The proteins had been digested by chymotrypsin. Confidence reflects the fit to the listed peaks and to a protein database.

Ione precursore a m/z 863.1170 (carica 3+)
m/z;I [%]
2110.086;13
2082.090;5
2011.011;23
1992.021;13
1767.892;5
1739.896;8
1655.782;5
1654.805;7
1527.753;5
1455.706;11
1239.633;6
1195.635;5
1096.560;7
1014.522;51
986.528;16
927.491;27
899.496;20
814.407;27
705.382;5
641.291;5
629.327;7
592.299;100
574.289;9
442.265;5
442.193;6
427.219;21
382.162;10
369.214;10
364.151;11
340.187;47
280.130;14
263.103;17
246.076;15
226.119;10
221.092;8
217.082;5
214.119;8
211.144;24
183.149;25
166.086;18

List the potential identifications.
TIREEGQISPQTDAQLKDVVVNF
Conf.: 99%
Other possibilities: n/a

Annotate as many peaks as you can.
166.086 -> y1, 280.130 -> y2, 629.327 -> b5, 814.407 -> b7, 927.491 -> b8, 1014.522 -> b9, 1239.633 -> b11, 1455.706 -> b13, 1654.805 -> b15, 1767.892 -> b16, 2011.011 -> b18, 2110.086 -> b19, 263.103 -> y2-NH3, 1096.560 -> b20-NH3^2+, 899.496 -> a8, 986.528 -> a9, 1739.896 -> a16, 2082.090 -> a19, 442.193 -> int PQTD, 442.265 -> int KDVV, 641.291 -> int PQTDAQ

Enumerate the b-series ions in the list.
b5, b7, b8, b9, b11, b13, b15, b16, b18 and b19.

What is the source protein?
ATP synthase subunit alpha, mitochondrial (atp-1, Q9XXK1), residues 510 to 532.

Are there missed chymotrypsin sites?
The count is 1, after L16.